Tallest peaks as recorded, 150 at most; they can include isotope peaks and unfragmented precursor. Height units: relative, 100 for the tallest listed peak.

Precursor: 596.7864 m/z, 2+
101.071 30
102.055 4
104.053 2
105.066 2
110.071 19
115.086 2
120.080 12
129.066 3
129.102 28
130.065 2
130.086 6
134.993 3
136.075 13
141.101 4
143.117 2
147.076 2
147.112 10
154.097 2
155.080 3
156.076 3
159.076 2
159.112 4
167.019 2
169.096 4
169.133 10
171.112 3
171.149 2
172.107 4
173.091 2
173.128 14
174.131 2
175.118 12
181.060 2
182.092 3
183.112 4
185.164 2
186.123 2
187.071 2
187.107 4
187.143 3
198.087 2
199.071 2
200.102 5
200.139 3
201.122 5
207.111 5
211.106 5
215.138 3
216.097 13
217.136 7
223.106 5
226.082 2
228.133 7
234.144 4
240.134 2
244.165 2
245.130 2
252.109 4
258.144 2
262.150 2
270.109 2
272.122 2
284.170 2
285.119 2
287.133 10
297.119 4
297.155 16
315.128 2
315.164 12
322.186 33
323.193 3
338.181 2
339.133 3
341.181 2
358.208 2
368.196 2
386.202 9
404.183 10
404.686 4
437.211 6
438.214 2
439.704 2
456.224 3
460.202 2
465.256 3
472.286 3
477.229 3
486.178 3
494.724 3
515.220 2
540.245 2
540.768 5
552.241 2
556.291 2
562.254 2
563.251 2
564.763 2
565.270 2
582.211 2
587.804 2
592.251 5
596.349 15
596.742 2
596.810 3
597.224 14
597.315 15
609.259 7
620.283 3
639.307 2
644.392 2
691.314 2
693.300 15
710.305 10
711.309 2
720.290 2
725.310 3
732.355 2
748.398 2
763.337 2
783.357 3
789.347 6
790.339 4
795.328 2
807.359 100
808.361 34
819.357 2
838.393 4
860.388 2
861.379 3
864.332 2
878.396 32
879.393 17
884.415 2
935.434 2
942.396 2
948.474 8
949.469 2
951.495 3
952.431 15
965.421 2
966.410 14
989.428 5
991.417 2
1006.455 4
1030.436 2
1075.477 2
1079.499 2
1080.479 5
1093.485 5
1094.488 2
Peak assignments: 101.071: immonium Q, 120.080: immonium F, 159.076: TG internal, 159.112: a2, 169.096: b2-H2O, 172.107: QA-CO internal, 175.118: y1, 187.107: b2, 198.087: SQ-H2O internal, 200.102: QA internal, 216.097: SQ internal, 287.133: SQA internal, 297.155: b3-H2O, 315.164: b3, 322.186: y2, 358.208: a4, 386.202: b4, 404.183: y7(2+), 404.686: y7(2+) isotope, 437.211: y3, 438.214: y3 isotope, 439.704: y8(2+), 486.178: PTGN[+0.9840]D internal, 494.724: y9-H2O(2+), 552.241: y4, 609.259: y5, 710.305: y6, 711.309: y6 isotope, 789.347: y7-H2O, 790.339: y7-NH3, 807.359: y7, 808.361: y7 isotope, 860.388: y8-H2O, 878.396: y8, 879.393: y8 isotope, 989.428: y9-NH3, 1006.455: y9, 1075.477: y10-H2O, 1093.485: y10, 1094.488: y10 isotope
Leading candidate: VSQAPTGN[+0.9840]DFR
Match confidence: 99%
Modifications: deamidation on N8
Matched intensity: 49%
Protein match: Mechanosensing system component YbdG (VC_0265, Q9KV91)
Position in protein: 398-408
Neutral mass: 1191.558 Da
Order taken from the database: none

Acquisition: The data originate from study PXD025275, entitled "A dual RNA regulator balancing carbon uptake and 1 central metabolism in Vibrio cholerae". Organism of origin: Vibrio cholerae O1 biovar El Tor str. N16961. Recorded for this sample: material: cell lysate immunoprecipitate; genotype: wild type with SPA-tagged vcdP over-expression plasmid; treatment: anti-FLAG pull-down; medium: LB; time: mid-log phase. Protease for the digest: trypsin. Data were collected with HCD fragmentation on Q Exactive Plus.